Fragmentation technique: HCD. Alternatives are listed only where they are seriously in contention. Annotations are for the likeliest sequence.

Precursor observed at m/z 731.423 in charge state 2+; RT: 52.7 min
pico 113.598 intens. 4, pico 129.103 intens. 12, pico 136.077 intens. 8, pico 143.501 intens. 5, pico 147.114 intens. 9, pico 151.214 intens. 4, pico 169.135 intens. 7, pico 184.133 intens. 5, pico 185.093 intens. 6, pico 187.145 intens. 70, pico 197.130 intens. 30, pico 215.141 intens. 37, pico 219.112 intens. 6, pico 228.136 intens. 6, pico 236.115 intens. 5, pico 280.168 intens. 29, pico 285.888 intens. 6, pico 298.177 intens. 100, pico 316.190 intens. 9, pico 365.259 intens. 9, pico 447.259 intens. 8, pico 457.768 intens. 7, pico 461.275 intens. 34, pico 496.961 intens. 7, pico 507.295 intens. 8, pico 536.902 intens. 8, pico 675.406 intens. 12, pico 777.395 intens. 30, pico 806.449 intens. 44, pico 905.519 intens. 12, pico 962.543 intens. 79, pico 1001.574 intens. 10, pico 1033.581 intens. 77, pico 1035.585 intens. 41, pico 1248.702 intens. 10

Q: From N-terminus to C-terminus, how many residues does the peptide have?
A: The peptide is 14 residues long.

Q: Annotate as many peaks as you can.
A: 129.103: y1-H2O | 147.114: y1 | 187.145: a2 | 197.130: b2-H2O | 215.141: b2 | 228.136: internal QV | 298.177: b3-H2O | 316.190: b3 | 461.275: y4 | 675.406: y6 | 806.449: y7 | 905.519: y8 | 962.543: y9 | 1001.574: b10 | 1033.581: y10

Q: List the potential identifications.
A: ITTIAGVMTLSQVK (almost certain)

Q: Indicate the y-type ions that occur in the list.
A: y1, y4, y6, y7, y8, y9 and y10.

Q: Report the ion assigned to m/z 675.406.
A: Assignment for m/z 675.406: y6, i.e. the last 6 residues (TLSQVK), charge 1+.